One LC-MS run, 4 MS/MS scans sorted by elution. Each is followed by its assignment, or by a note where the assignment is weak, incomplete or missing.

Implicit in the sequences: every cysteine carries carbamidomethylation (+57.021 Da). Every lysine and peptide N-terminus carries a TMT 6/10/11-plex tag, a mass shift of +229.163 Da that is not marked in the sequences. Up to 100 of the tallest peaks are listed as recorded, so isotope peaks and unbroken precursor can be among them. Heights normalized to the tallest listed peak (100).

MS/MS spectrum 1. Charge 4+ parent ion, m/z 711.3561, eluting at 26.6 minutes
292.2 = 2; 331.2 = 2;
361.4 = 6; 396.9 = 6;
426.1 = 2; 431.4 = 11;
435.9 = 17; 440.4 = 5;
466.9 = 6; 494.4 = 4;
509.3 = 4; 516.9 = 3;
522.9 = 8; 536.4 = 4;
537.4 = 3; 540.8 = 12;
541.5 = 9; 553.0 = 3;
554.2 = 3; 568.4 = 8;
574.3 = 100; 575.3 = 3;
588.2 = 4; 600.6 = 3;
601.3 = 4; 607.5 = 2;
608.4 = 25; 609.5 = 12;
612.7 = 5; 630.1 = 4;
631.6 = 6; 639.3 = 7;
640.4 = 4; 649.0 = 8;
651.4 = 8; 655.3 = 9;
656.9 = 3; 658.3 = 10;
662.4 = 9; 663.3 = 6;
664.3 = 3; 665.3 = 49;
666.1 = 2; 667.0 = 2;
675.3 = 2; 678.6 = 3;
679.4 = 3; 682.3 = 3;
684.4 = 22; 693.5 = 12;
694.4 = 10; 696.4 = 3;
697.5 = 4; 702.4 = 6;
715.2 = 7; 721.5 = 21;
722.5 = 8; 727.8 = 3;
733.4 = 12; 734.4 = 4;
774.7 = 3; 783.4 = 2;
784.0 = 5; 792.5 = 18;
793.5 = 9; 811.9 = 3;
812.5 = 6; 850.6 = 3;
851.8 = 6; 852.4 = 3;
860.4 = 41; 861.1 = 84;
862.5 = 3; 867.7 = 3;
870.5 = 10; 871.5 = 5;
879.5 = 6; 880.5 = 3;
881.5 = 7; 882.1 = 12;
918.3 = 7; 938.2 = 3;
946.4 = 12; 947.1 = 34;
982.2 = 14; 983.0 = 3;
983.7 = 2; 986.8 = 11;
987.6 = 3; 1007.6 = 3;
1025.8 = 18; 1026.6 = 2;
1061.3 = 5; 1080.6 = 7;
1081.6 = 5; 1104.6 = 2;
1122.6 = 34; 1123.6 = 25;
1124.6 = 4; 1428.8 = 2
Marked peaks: 662.4 is y6; 733.4 is y7; 870.5 is y8; 435.9 is y8^2; 983.7 is y9; 1080.6 is y10; 540.8 is y10^2; 1428.8 is y13; 783.4 is y14^2; 522.9 is y14^3; 860.4 is y16^2; 574.3 is y16^3; 946.4 is y18^2; 982.2 is y19^2; 655.3 is y19^3; 1025.8 is y20^2; 684.4 is y20^3; 608.4 is b4; 721.5 is b5; 792.5 is b6; 879.5 is b7; 1007.6 is b9; 1122.6 is b10; 881.5 is b16^2; 986.8 is b18^2; 658.3 is b18^3; 852.4 is y8-H2O; 1104.6 is b10-H2O; 693.5 is a5; 609.5 is b4+i; 722.5 is b5+i; 734.4 is y7+i; 793.5 is b6+i; 871.5 is y8+i; 880.5 is b7+i; 1123.6 is b10+i
Peptide call: YGSALASAGDPGHPNHPLHASQNSAR picked at isotope +1, high
Modifications: only the fixed ones
Matched intensity: 54%
Bond coverage: 14 of 25

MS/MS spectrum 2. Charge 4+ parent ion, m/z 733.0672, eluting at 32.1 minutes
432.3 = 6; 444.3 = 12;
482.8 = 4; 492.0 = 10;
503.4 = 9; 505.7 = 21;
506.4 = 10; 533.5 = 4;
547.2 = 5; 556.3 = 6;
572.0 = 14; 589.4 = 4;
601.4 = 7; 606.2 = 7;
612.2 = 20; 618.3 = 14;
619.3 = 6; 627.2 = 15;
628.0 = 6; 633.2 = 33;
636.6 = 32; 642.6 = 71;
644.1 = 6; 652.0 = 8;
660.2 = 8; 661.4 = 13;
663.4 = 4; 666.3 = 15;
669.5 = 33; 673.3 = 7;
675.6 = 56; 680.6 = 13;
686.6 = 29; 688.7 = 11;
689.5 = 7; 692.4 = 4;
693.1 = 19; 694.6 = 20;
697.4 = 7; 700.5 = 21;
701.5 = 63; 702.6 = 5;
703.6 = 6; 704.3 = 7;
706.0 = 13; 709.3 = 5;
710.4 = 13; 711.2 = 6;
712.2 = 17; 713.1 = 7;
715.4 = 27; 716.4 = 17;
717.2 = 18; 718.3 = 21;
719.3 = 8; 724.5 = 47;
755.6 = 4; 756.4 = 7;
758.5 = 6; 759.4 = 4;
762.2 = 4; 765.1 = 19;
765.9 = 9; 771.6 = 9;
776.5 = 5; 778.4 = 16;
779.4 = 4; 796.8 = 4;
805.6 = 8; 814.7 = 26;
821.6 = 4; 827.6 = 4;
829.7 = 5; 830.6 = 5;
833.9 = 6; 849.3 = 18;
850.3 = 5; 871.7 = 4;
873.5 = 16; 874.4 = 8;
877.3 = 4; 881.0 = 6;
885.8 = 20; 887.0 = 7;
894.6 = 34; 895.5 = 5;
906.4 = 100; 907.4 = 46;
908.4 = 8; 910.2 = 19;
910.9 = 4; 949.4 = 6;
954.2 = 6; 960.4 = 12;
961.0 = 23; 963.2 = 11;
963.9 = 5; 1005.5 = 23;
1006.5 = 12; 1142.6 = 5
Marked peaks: 432.3 is y3; 618.3 is y5; 778.4 is y6; 849.3 is y7; 906.4 is y8; 1005.5 is y9; 503.4 is y9^2; 1142.6 is y10; 572.0 is y10^2; 652.0 is y11^2; 910.2 is y15^2; 960.4 is y16^2; 686.6 is y17^3; 444.3 is b2; 758.5 is b5; 873.5 is b6; 636.6 is b9^2; 765.1 is b11^2; 814.7 is b12^2; 894.6 is b13^2; 963.2 is b14^2; 642.6 is b14^3; 675.6 is b15^3; 805.6 is b12-H2O^2; 701.5 is b4 or y12^2; 619.3 is y5+i; 779.4 is y6+i; 850.3 is y7+i; 874.4 is b6+i; 907.4 is y8+i; 1006.5 is y9+i
Peptide call: TLPCGN(+0.98)HTCEQVCHVGACGECPR, fairly high
Modifications: deamidation on N6
Matched intensity: 49%
Bond coverage: 15 of 22

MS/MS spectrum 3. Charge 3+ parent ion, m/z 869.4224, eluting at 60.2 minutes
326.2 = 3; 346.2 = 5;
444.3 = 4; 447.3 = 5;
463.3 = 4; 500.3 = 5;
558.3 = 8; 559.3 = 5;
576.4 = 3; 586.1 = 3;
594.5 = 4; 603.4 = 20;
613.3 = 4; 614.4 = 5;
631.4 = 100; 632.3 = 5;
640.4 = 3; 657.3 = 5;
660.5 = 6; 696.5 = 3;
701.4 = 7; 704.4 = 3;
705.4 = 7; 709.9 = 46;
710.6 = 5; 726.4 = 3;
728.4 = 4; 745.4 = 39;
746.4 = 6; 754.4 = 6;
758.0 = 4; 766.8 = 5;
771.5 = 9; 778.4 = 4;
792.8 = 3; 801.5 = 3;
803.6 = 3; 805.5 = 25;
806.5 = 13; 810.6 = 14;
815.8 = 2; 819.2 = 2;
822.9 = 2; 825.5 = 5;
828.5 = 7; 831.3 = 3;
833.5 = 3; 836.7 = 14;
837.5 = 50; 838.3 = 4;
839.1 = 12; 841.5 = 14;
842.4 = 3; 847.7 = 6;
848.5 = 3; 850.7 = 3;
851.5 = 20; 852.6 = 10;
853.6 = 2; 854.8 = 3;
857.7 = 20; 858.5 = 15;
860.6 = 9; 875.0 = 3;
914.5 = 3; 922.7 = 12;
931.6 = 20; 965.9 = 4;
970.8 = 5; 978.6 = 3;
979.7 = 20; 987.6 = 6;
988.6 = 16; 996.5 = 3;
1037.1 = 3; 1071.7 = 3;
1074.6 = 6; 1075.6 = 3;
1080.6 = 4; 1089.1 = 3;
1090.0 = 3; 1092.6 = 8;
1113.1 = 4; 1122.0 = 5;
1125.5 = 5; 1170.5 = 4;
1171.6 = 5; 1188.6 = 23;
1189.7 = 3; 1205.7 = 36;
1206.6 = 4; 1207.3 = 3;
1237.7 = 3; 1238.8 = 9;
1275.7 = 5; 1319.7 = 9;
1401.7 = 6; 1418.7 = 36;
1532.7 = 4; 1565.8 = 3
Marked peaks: 346.2 is y3; 631.4 is y6; 745.4 is y7; 858.5 is y8; 987.6 is y9; 1188.6 is y11; 1401.7 is y13; 576.4 is b4; 705.4 is b5; 978.6 is b8; 1092.6 is b9; 1205.7 is b10; 603.4 is b10^2; 1319.7 is b11; 1418.7 is b12; 709.9 is b12^2; 1532.7 is b13; 810.6 is b14^2; 875.0 is b15^2; 931.6 is b16^2; 988.6 is b17^2; 1037.1 is b18^2; 1080.6 is b19^2; 613.3 is y6-H2O; 614.4 is y6-NH3; 728.4 is y7-NH3; 841.5 is y8-NH3; 558.3 is b4-H2O; 922.7 is b16-H2O^2; 979.7 is b17-H2O^2; 632.3 is y6+i; 746.4 is y7+i; 842.4 is y8-NH3+i; 1189.7 is y11+i; 1206.6 is b10+i
Peptide call: STGTETGS(+27.99)NINVNSELNPSTGNR, medium; or STGTET(+27.99)GSNINVNSELNPSTGNR, very low
Localization is not certain.

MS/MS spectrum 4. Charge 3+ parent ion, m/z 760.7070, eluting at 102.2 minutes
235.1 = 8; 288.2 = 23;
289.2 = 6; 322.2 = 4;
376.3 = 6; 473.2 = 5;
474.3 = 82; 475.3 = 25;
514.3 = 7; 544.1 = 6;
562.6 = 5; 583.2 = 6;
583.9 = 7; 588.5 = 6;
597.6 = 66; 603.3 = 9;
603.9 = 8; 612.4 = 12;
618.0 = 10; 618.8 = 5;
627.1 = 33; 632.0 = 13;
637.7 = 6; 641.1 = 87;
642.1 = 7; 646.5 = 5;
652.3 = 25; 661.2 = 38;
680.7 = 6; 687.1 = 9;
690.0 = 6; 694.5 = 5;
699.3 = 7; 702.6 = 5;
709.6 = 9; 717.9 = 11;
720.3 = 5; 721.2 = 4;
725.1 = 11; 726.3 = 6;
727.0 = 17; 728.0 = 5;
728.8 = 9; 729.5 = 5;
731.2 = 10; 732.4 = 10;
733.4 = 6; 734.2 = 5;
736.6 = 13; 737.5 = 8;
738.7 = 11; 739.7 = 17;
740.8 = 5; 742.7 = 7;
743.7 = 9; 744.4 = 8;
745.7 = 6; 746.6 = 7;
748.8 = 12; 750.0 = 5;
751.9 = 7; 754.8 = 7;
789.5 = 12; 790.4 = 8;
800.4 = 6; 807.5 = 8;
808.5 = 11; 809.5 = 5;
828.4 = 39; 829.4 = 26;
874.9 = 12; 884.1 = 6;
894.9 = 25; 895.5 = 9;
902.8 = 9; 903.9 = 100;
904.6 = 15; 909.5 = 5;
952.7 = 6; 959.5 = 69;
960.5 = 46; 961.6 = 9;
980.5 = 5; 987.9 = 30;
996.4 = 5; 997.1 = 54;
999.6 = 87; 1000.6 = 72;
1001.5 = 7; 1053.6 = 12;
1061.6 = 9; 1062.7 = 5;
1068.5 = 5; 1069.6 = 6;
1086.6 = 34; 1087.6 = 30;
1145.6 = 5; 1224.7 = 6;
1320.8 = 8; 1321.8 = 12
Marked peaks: 288.2 is y2; 514.3 is y4; 732.4 is y6; 789.5 is y7; 999.6 is y9; 1086.6 is y10; 612.4 is y11^2; 1320.8 is y12; 661.2 is y12^2; 903.9 is y16^2; 474.3 is b2; 699.3 is b4; 828.4 is b5; 959.5 is b6; 597.6 is b8^2; 1068.5 is y10-H2O; 632.0 is b9-H2O^2; 800.4 is a5; 641.1 is b9^2 or y17^3; 894.9 is y16-NH3^2 or y16-H2O^2; 475.3 is b2+i; 790.4 is y7+i; 829.4 is b5+i; 960.5 is b6+i
Peptide call: EDPQEMPHSPLGSMPEIR picked at isotope +1, high
Modifications: only the fixed ones
Matched intensity: 52%
Bond coverage: 11 of 17

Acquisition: In terms of species, the sample is from Homo sapiens. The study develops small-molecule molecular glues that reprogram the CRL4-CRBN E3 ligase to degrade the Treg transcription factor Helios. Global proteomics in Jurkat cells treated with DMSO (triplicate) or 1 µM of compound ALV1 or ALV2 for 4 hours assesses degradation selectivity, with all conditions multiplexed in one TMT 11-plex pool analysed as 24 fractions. Sample conditions: run type: fraction series; strain: Jurkat; material: cells; health: T-cell acute lymphoblastic leukemia cell line; time: 4 hours; tmt channels: vehicle (DMSO) x3, ALV1 1 µM, ALV2 1 µM; fraction: 24. Proteins were cut into peptides with trypsin. These are CID spectra acquired on Orbitrap Fusion Lumos. Fragment tolerance: 0.5 m/z.